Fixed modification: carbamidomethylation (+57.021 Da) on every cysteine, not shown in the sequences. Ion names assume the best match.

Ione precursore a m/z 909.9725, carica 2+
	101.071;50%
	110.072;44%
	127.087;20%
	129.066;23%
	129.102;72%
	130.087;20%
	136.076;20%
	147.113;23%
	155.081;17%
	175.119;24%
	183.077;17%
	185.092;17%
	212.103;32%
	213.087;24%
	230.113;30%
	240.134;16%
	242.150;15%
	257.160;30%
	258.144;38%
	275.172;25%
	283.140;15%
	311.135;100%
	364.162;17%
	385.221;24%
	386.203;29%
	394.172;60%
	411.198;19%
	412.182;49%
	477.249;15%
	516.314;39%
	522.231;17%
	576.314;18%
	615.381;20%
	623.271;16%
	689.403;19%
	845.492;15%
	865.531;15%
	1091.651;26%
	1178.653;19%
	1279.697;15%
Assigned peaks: 147.113 [y(1) +K] | 275.172 [y(2) +Q] | 516.314 [y(4) +LQ] | 615.381 [y(5) +V] | 865.531 [y(7) +HL] | 1178.653 [y(10) +SPE] | 1279.697 [y(11) +T] | 183.077 [b(2) +[Gln->pyro-Glu]-QA] | 311.135 [b(3) +Q] | 412.182 [b(4) +T] | 129.102 [y(1)-H2O] | 130.087 [y(1)-NH3] | 257.160 [y(2)-H2O] | 258.144 [y(2)-NH3] | 385.221 [y(3)-H2O] | 386.203 [y(3)-NH3] | 394.172 [b(4)-H2O] | 522.231 [b(5)-H2O] | 155.081 [a(2)] | 283.140 [a(3)] | 185.092 [internal SP] | 212.103 [internal QT-H2O] | 230.113 [internal QT] | 242.150 [internal LQ] | 364.162 [internal PEH] | 477.249 [internal PEHL] | 576.314 [internal PEHLV] | 689.403 [internal PEHLVL] | 101.071 [imm(Q)] | 110.072 [imm(H)]
Rank 1: [Gln->pyro-Glu]-QAQTQTSPEHLVLQQK, 0.99
Modified residues: cyclisation to pyroglutamate on the N-terminus
Theoretical neutral mass: 1817.9272 Da
Precursor error: +1.8 ppm
Share of listed intensity explained: 82%
Species: Homo sapiens
Neutral mass: 1817.930 Da

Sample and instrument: This one is from Homo sapiens. Conditions of this sample: material: peripheral blood mononuclear cells; treatment: untreated control; extract: nuclear proteins; method: Q Exactive LC-MS/MS. Digestion was done with trypsin. Dissociation method: HCD.